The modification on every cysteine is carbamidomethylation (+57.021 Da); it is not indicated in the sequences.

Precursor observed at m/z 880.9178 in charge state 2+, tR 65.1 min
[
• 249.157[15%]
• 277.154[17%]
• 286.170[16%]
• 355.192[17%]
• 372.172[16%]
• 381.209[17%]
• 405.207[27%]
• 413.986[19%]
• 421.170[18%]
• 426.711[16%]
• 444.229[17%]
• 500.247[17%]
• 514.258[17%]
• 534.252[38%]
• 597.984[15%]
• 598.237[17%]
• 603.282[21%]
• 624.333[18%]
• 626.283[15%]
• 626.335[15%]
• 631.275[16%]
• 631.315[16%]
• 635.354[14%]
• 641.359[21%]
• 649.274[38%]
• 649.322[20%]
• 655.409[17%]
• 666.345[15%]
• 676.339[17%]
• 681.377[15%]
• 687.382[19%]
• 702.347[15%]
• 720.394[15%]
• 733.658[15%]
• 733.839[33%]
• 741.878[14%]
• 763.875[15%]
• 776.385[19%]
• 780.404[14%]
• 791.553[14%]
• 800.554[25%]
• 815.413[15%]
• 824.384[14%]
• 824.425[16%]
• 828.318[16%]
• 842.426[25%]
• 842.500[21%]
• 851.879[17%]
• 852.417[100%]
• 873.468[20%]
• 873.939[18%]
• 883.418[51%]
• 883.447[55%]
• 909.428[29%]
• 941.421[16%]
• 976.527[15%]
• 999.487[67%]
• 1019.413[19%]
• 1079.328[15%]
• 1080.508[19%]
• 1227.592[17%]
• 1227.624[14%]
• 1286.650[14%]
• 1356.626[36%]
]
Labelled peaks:
a2	249.157
b2	277.154
y3	381.209
b3	405.207
int YQE	421.170
y7++	426.711
y8++	500.247
b4	534.252
b5-H2O	631.275
b5	649.274
y12-H2O++	733.839
y13++	824.384
y7	852.417
b7	909.428
y8	999.487
y10	1227.592
y11	1356.626
Assignment: IYQEDIFPCLTFSK, almost certain
Modified residues: only the fixed ones | Molecular formula: C82H121N17O24S | Precursor mass error: -15.9 ppm | Share of listed intensity explained: 37% | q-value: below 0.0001 | Precursor neutral mass: 1759.821 Da | Order not shown by the fragments: P8-T11, F12-K14

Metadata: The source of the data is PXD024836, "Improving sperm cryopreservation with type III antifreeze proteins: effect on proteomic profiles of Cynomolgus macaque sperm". The sample: organism: Macaca fascicularis; material: sperm. The enzyme used for digestion was trypsin. Instrument used: timsTOF Pro.